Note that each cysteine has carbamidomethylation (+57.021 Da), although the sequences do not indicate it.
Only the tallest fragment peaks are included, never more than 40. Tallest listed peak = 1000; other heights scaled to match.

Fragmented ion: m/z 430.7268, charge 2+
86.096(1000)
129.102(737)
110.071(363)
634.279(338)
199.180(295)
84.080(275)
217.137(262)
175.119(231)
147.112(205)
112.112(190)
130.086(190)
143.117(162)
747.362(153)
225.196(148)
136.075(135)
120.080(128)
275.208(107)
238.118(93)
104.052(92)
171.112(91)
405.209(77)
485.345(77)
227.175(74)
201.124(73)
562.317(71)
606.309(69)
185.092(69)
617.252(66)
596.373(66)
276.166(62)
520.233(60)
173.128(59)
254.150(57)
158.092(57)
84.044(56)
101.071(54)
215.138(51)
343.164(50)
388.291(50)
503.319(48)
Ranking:
1. LLNDETR: confident, 99%
Modifications: none | Formula: C35H61N11O14 | Error: -1.0 ppm | Bond coverage: 6 of 6 | Neutral mass: 859.439 Da | Residues the ladder does not order: none
Matched peaks:
  84.044 imm E-H2O
  86.096 imm L/I
  158.092 y1-NH3+
  175.119 y1+
  199.180 a2+
  227.175 b2+
  276.166 y2+
  343.164 int(LND)
  405.209 y3+
  520.233 y4+
  617.252 y5-NH3+
  634.279 y5+
  747.362 y6+

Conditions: The sample was taken from Prevotella intermedia ATCC 25611 = DSM 20706. Peptides were produced with trypsin as the protease. What were the spectra measured on? Orbitrap Fusion Lumos.